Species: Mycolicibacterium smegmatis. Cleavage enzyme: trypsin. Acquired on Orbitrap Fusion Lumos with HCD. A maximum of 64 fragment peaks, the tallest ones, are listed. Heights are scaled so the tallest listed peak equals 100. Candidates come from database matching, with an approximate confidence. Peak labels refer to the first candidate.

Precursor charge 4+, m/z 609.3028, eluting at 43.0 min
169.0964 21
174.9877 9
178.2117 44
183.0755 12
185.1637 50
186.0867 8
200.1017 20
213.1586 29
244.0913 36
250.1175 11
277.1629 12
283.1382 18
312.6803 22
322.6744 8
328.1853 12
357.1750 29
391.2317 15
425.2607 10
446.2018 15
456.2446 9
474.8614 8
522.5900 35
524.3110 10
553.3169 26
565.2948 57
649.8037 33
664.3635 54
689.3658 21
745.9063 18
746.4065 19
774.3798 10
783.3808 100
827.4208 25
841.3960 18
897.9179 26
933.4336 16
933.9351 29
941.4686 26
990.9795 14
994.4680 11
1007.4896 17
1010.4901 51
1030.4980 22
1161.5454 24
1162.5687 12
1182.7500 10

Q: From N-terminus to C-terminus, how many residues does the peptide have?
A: The peptide has 23 residues.

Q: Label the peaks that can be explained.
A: y15^2 at 783.3808, a2 at 185.1637, DQ internal at 244.0913, y15^3 at 522.5900, y12^2 at 649.8037, b2 at 213.1586, y18^2 isotope at 933.9351, LDQ internal at 357.1750, y17^2 at 897.9179, y5 at 553.3169, y11 at 1161.5454, y6^2 at 312.6803, y10 at 1030.4980, PA internal at 169.0964, AGA internal at 200.1017, y18^2 at 933.4336, b3 at 328.1853, y5^2 at 277.1629, y15-H2O^2 at 774.3798, y3 at 425.2607, b4 at 456.2446, AN internal at 186.0867

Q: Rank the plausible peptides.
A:
- VLDQLANDPAVHMGFSDAGAHLR (almost certain)

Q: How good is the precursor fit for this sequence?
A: theoretical_mz=609.3038; error=-1.6 ppm.

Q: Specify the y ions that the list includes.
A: y3, y5, y6, y10, y11, y12, y15, y17 and y18.